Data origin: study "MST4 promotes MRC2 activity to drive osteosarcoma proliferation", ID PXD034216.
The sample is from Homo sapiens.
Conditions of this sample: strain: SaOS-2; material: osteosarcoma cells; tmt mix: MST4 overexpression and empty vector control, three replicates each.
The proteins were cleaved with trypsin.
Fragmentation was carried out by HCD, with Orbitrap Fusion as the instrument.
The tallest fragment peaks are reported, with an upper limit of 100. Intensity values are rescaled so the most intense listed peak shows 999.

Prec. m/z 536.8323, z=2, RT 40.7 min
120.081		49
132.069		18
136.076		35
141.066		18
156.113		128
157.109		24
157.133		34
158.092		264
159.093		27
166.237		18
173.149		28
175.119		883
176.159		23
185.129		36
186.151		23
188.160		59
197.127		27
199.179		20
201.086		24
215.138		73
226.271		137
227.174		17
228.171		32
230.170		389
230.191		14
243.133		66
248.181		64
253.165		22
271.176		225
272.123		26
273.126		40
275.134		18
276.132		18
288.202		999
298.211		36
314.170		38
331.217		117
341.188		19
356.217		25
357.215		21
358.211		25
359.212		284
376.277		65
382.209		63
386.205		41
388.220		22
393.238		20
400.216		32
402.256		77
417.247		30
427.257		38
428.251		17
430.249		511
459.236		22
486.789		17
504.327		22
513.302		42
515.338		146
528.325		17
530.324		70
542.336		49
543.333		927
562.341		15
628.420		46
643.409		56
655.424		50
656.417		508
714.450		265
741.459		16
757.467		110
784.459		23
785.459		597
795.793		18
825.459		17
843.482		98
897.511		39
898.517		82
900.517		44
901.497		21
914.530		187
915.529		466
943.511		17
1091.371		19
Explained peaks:
y1-H2O: 157.109
int. AI-CO: 157.133
y1-NH3: 158.092
y1: 175.119
int. AI: 185.129
int. II-CO: 199.179
int. IE-CO: 215.138
int. II: 227.174
intact tag: 230.170
int. IE: 243.133
y2-NH3: 271.176
y2: 288.202
int. AII: 298.211
a1: 331.217
int. IIE: 356.217
b1: 359.212
y3-NH3: 400.216
a2: 402.256
y3: 417.247
int. AIIE: 427.257
b2: 430.249
y4-NH3: 513.302
a3: 515.338
y4: 530.324
b3: 543.333
a4: 628.420
y5: 643.409
b4: 656.417
y6: 714.450
a5: 757.467
b5: 785.459
Plausible peptides:
  [TMT6plex]-EAIIELR, almost certain, 99%
Modified residues: a TMT 6/10/11-plex tag on the N-terminus | Monoisotopic mass: 1071.6491 Da | Intensity explained: 74% | Protein match: RalA-binding protein 1 (RALBP1, Q15311) | Position in protein: 582-588 | Species: Homo sapiens | Precursor neutral mass: 1071.650 Da | Residues whose order the peaks leave open: none